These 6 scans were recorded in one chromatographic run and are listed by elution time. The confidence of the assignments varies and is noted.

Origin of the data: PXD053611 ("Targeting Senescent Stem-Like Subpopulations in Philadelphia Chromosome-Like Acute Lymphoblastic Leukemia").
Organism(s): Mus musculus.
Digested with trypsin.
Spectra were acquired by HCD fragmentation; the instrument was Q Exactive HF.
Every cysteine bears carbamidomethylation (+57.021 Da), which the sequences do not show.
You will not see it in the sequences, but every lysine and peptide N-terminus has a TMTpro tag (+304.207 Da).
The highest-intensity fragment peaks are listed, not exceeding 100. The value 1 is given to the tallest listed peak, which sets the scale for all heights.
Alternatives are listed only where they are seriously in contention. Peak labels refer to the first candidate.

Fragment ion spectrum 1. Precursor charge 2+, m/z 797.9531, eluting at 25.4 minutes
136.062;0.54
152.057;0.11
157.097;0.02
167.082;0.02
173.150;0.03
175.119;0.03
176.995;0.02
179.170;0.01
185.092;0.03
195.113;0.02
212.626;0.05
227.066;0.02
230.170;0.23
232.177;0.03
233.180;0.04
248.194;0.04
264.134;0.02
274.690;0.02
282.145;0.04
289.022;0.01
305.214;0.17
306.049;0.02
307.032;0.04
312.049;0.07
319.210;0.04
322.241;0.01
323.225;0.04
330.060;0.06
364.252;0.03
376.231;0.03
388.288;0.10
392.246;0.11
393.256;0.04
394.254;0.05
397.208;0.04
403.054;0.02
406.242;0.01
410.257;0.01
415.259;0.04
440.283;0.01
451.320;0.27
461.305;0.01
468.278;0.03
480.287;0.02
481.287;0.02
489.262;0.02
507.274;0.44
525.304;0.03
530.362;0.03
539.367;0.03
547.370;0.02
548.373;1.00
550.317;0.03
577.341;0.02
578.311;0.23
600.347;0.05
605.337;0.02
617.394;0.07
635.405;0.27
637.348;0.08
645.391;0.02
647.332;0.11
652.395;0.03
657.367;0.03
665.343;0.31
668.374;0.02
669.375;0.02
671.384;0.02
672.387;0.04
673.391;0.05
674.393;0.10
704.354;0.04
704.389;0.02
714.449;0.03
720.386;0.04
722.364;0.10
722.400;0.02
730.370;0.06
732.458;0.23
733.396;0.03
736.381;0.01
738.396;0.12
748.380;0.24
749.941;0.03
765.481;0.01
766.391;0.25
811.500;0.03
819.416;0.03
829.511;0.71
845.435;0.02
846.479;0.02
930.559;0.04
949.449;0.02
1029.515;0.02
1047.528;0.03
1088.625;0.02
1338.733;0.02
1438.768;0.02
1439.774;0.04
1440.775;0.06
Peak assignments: y1 +K 451.320, y2 +P 548.373, y3 +S 635.405, y4 +P 732.458, y5 +P 829.511, y5(2+) 415.259, y6 +T 930.559, y8 +AS 1088.625, b1 +S 392.246, b2 +D 507.274, b3 +A 578.311, b4 +S 665.343, b5 +T 766.391, b8 +PPS 1047.528, y2-H2O 530.362, y3-H2O 617.394, y4-H2O 714.449, y5-H2O 811.500, b2-H2O 489.262, b4-H2O 647.332, b5-H2O 748.380, b6-H2O 845.435, b8-H2O 1029.515, a1 364.252, a3 550.317, a4 637.348, a5 738.396, internal PS-CO 157.097, internal PS-H2O 167.082, internal PS 185.092, internal PP 195.113, internal PPS-H2O 264.134, internal PPS 282.145, tag ion 305.214
Plausible peptides:
  SDASTPPSPK | 99%
Mods: only the fixed ones; Formula: C57[13C]14H117N13[15N]4O23; Precursor error: +3.6 ppm; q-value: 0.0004; Neutral mass: 1593.892 Da

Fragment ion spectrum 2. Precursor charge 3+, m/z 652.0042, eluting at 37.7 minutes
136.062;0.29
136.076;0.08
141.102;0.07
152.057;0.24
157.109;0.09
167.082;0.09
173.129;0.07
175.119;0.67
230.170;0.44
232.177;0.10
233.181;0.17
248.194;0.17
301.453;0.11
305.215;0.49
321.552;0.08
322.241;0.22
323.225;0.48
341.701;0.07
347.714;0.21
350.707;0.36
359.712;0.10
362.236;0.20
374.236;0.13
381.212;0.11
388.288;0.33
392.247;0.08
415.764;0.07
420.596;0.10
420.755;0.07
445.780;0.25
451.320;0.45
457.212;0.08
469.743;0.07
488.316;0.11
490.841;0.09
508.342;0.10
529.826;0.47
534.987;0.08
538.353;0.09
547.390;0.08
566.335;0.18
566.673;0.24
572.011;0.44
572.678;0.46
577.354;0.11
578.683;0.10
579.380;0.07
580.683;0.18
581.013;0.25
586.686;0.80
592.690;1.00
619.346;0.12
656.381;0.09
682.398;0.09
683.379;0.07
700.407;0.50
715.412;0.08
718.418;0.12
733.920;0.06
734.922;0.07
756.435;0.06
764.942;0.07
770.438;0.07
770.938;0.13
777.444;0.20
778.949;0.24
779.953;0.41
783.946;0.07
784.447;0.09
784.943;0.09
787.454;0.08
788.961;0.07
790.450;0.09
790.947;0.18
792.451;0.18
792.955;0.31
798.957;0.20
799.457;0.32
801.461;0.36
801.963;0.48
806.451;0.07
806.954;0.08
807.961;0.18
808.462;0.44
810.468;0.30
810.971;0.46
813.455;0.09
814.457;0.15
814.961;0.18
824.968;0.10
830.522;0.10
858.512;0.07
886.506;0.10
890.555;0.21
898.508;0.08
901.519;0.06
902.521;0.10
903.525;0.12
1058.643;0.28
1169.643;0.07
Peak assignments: y1 +R 175.119, y4 +PWK 890.555, y4(2+) 445.780, y6 +PA 1058.643, y6(2+) 529.826, b1 +S 392.247, y1-H2O 157.109, prec-H3PO4(3+) 619.346, tag ion 305.215
Plausible peptides:
  SRT[+79.9663]S[+79.9663]PAPWKR | 45%
  S[+79.9663]RTS[+79.9663]PAPWKR | 40%
  S[+79.9663]RT[+79.9663]SPAPWKR | 5%
Localization is not certain.
Neutral mass: 1952.991 Da

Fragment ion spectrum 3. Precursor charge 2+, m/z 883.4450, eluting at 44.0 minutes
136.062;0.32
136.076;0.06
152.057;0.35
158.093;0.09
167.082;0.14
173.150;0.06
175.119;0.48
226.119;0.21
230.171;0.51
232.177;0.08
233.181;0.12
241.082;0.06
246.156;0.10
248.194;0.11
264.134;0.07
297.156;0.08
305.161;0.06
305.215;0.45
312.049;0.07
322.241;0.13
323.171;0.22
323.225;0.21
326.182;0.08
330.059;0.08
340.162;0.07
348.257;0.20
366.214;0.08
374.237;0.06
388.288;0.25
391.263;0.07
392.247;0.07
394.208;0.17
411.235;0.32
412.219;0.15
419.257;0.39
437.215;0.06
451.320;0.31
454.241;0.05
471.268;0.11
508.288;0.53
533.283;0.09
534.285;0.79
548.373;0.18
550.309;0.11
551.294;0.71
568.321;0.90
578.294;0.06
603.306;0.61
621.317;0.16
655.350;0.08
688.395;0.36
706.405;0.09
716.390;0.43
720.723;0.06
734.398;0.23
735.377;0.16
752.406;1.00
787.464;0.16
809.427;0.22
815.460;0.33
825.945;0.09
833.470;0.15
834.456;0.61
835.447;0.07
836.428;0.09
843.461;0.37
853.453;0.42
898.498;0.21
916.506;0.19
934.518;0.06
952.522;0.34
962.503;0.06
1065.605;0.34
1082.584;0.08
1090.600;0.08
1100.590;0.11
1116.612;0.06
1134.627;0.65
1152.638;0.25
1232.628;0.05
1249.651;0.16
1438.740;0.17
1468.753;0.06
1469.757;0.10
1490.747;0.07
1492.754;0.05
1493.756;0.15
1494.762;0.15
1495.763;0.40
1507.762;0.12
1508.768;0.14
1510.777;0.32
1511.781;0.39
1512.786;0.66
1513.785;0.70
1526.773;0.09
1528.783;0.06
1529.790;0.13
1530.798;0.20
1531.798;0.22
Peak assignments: y1 +R 175.119, y2 +A 246.156, y4 +PQ 471.268, y5 +P 568.321, y6 +S 655.350, y7 +P 752.406, y8 +T 853.453, y9 +V 952.522, y10 +I 1065.605, b1 +N 419.257, b2 +D 534.285, y1-NH3 158.093, y4-NH3 454.241, y5-NH3 551.294, y7-H2O 734.398, y7-NH3 735.377, y8-H2O 835.447, y8-NH3 836.428, y9-H2O 934.518, y11-H3PO4 1134.627, y12-H3PO4 1249.651, b3-H3PO4 603.306, b4-H3PO4 716.390, b5-H3PO4 815.460, b6-H3PO4 916.506, b8-H3PO4 1100.590, a1 391.263, prec-H3PO4(2+) 834.456, internal PQ 226.119, internal PQA 297.156, internal PPQ 323.171, internal PPQA 394.208, internal PSPPQA 578.294, tag ion 305.215
Plausible peptides:
  NDS[+79.9663]IVTPSPPQAR | 98%
Mods: phosphorylation on S3; Formula: C66[13C]7H122N19[15N]2O27P; Precursor error: +1.3 ppm; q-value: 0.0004; Neutral mass: 1764.875 Da

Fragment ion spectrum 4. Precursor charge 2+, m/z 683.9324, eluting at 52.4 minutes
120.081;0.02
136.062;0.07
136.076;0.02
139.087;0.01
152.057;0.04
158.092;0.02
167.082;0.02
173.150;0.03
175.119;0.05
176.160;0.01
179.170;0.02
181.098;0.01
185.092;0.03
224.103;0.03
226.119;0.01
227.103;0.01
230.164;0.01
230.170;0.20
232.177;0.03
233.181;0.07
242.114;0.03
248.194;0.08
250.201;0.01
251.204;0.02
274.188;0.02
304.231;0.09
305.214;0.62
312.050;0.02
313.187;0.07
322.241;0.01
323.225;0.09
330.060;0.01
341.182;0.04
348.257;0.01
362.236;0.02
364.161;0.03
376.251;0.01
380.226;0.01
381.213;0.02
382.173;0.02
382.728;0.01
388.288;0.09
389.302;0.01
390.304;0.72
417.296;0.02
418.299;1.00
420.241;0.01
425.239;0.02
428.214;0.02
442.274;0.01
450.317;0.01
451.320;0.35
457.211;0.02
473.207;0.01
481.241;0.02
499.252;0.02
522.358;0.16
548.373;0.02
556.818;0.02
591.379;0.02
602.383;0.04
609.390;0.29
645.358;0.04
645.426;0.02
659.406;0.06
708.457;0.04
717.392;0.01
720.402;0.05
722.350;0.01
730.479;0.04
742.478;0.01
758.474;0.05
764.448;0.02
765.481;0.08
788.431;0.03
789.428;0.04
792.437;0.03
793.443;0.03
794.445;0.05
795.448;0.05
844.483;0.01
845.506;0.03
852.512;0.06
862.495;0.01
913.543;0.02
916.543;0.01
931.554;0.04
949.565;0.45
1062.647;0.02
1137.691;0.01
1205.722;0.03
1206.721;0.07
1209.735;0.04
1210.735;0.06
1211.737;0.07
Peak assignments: y1 +K 451.320, y2 +A 522.358, y3 +S 609.390, y4 +V 708.457, y5 +G 765.481, y6 +S 852.512, y7 +P 949.565, b1 +L 418.299, b3 +PS 602.383, b4 +G 659.406, b5 +V 758.474, b6 +S 845.506, b7 +A 916.543, y3-H2O 591.379, y7-H2O 931.554, a1 390.304, a5 730.479, internal PS-H2O 167.082, internal PS 185.092, internal PSG-H2O 224.103, internal PSG 242.114, internal PSGV 341.182, internal PSGVS 428.214, internal PSGVSA 499.252, tag ion 305.214
Plausible peptides:
  LPSGVSAK | 99%
Mods: only the fixed ones; Formula: C49[13C]14H109N11[15N]4O17; Precursor error: +1.9 ppm; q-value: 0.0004; Neutral mass: 1365.850 Da

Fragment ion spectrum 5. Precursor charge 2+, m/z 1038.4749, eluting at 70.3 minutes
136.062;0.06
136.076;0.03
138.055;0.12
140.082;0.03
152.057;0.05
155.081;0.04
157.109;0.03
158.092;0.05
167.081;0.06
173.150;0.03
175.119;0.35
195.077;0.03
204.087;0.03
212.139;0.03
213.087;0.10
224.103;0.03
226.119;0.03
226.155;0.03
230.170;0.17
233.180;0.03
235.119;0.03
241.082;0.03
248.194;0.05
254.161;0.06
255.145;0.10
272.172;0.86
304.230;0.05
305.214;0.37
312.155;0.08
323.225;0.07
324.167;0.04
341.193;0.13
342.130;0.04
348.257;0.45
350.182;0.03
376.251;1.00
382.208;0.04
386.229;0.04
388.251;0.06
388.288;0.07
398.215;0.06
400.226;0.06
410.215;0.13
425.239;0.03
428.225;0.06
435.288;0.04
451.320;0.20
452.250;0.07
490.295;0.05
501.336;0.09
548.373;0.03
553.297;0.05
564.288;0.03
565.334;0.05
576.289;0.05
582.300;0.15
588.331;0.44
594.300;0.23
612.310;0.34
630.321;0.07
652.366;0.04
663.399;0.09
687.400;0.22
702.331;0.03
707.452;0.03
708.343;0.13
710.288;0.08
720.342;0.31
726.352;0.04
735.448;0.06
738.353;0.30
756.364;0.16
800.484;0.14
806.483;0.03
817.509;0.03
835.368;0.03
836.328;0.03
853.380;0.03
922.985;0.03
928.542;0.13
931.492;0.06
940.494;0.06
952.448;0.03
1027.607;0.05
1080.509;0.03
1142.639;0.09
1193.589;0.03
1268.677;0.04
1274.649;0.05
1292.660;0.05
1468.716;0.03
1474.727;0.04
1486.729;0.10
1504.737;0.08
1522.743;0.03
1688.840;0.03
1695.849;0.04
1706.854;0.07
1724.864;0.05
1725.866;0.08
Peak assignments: y1 +R 175.119, y2 +P 272.172, y6 710.288, b1 +A 376.251, b3 +PD 588.331, b4 +V 687.400, b5 +L 800.484, b6 +Q 928.542, b7 +V 1027.607, b8 +D 1142.639, y1-H2O 157.109, y1-NH3 158.092, y2-H2O 254.161, y2-NH3 255.145, y3-H3PO4 341.193, y4-H3PO4 428.225, y6-H3PO4 612.310, y8-H3PO4 836.328, b10-H3PO4 1268.677, a1 348.257, internal PD 213.087, internal PDV 312.155, internal PDVL 425.239, internal PDVLQ 553.297, internal PDVLQV 652.366, tag ion 305.214
Plausible peptides:
  APDVLQVDGS[+79.9663]PSSS[+79.9663]PR | 98%
Mods: phosphorylation on S10 and phosphorylation on S14; Formula: C75[13C]7H137N21[15N]2O35P2; Precursor error: +2.6 ppm; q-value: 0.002; Neutral mass: 2074.935 Da

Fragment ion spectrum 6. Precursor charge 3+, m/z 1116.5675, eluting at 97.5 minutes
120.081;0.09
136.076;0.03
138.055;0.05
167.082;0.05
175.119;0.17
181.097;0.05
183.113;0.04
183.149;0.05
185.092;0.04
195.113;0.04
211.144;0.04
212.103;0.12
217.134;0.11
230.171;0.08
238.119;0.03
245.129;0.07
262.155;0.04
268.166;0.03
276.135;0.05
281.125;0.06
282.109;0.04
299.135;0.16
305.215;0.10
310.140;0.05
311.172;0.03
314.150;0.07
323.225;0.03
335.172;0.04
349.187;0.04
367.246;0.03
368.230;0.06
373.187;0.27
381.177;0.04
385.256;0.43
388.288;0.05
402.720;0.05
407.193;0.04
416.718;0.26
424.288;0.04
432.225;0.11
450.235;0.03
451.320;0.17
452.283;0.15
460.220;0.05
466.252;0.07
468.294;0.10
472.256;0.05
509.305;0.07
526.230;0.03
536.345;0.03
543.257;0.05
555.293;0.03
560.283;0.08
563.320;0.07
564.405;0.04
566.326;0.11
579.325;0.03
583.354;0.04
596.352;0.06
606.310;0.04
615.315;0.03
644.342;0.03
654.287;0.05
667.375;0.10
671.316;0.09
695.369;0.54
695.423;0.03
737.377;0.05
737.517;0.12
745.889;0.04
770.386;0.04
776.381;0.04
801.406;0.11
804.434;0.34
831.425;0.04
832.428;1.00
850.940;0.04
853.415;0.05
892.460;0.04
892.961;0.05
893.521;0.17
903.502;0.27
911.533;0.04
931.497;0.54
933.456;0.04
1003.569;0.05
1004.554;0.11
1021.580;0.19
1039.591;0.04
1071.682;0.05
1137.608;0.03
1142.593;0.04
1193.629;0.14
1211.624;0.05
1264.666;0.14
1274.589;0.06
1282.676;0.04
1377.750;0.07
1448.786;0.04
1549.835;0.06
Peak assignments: y1 +R 175.119, y3 +PL 385.256, y9(2+) 560.283, b1 +F 452.283, b2 +G 509.305, b3 +G 566.326, b4 +E 695.369, b5 +H 832.428, b5(2+) 416.718, b6 +V 931.497, b6(2+) 466.252, b8 +PN 1142.593, b9(2+) +S 615.315, b11(2+) +PF 737.377, b12(2+) +Q 801.406, b13(2+) +V 850.940, y3-H2O 367.246, y3-NH3 368.230, y4-H3PO4 468.294, y5-H3PO4 596.352, y6-H3PO4 695.423, y8-H3PO4 893.521, y9-H3PO4 1021.580, y11-H3PO4 1193.629, y11-NH3 1274.589, y12-H3PO4 1264.666, y13-H3PO4 1377.750, y14-H3PO4 1448.786, y15-H3PO4 1549.835, b9-H2O 1211.624, b9-H2O(2+) 606.310, b14-H2O(2+) 892.460, a1 424.288, a4 667.375, a5 804.434, a6 903.502, internal SP-H2O 167.082, internal PL-CO 183.149, internal SP 185.092, internal PL 211.144, internal PN 212.103, internal PF-CO 217.134, internal PF 245.129, internal FQ 276.135, internal PNS-H2O 281.125, internal PNS 299.135, internal VPN 311.172, internal PFQ 373.187, internal SPFQ 460.220, internal PFQV 472.256, internal PNSPF 543.257, internal PFQVTA 644.342, internal PNSPFQ 671.316, imm F 120.081, tag ion 305.215, b14-H2O(2+) M+1 892.961
Plausible peptides:
  FGGEHVPNSPFQVTALAGDQPTVQT[+79.9663]PLR | 99%
Mods: phosphorylation on T25; Formula: C140[13C]7H229N38[15N]2O47P; Precursor error: +4.0 ppm; Neutral mass: 3346.681 Da